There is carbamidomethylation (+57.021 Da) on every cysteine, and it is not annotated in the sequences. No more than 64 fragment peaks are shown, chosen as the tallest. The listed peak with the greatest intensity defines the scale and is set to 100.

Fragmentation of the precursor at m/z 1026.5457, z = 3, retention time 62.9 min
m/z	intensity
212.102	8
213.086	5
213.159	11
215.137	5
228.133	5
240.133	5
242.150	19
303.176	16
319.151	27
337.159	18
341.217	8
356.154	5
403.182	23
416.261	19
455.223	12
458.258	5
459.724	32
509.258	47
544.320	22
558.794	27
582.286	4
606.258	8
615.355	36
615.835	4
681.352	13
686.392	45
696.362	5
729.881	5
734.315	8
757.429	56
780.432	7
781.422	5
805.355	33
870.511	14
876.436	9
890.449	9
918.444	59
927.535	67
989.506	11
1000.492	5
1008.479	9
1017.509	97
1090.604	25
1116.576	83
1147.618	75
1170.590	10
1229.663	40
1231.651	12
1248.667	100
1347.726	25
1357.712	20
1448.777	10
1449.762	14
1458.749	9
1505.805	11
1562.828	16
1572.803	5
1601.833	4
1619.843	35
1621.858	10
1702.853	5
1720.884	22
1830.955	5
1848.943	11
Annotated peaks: 303.176 y2 +QR | 416.261 y3 +L | 544.320 y4 +Q | 615.355 y5 +A | 686.392 y6 +A | 757.429 y7 +A | 870.511 y8 +L | 927.535 y9 +G | 1090.604 y10 +Y | 1147.618 y11 +G | 1248.667 y12 +T | 1347.726 y13 +V | 1448.777 y14 +T | 1505.805 y15 +G | 1562.828 y16 +G | 1619.843 y17 +G | 1720.884 y18 +T | 1848.943 y19 +Q | 337.159 b3 +HAQ | 606.258 b6 +PGD | 734.315 b7 +Q | 805.355 b8 +A | 403.182 b8++ | 918.444 b9 +L | 459.724 b9++ | 1017.509 b10 +V | 509.258 b10++ | 1116.576 b11 +V | 558.794 b11++ | 1229.663 b12 +L | 1357.712 b13 +Q | 1458.749 b14 +T | 729.881 b14++ | 1572.803 b16 +GG | 1231.651 y12-NH3 | 615.835 y12-H2O++ | 1601.833 y17-H2O | 1830.955 y19-H2O | 319.151 b3-H2O | 1000.492 b10-NH3 | 890.449 a9 | 213.159 int. LV | 242.150 int. LQ | 341.217 int. VLQ | 582.286 int. PGDQAL
Best match: HAQPGDQALVVLQTGGGTVTGYGLAAAQLQR - 99%
Molecular formula: C133H217N41O43; Monoisotopic mass: 3076.6054 Da; Share of listed intensity explained: 89%; From protein: Uncharacterized protein (PHATRDRAFT_4014, B7GB46); Neutral mass: 3076.615 Da

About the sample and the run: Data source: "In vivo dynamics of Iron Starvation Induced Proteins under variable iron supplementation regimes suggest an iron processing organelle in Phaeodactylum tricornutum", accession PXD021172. Sample organism: Phaeodactylum tricornutum. Sample details: material: cells. Digestion was done with trypsin. The instrument was Q Exactive Plus.